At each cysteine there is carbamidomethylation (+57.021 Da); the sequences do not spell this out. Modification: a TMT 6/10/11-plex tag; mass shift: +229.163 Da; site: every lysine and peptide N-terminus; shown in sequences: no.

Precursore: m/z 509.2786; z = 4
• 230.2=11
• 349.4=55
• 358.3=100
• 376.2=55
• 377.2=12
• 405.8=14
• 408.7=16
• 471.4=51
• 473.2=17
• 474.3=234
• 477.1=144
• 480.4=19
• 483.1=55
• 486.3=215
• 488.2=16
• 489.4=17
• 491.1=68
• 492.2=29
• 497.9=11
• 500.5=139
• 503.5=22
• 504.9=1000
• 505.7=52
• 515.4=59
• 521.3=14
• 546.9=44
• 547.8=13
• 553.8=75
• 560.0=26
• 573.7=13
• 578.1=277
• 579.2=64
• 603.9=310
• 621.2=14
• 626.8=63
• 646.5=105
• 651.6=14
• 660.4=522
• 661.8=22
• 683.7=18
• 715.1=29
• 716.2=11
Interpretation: RGPQGYGFNLHSDK
Chance of being right: 99%
Other candidates: nothing close
Modifications: only the fixed ones; Elemental formula: C85[13C]8H142N24[15N]2O25; Mass error: +0.2 ppm; Bonds covered: 6 of 13; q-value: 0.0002; Order not fixed by the main ion series: R1-F8
Assigned peaks: 376.2 [y1], 491.1 [y2], 578.1 [y3], 715.1 [y4], 546.9 [b8++], 603.9 [b9++], 660.4 [b10++], 486.3 [b11+++], 646.5 [y9-H2O++], 504.9 [precursor-H2O++++], 377.2 [y1 M+1], 492.2 [y2 M+1], 579.2 [y3 M+1], 716.2 [y4 M+1]

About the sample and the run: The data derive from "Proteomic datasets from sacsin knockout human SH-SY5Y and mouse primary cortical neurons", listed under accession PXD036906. This sample is of Mus musculus origin. The peptides result from digestion with trypsin. Fragmented by CID. Fragment m/z values are accurate only to about 0.5.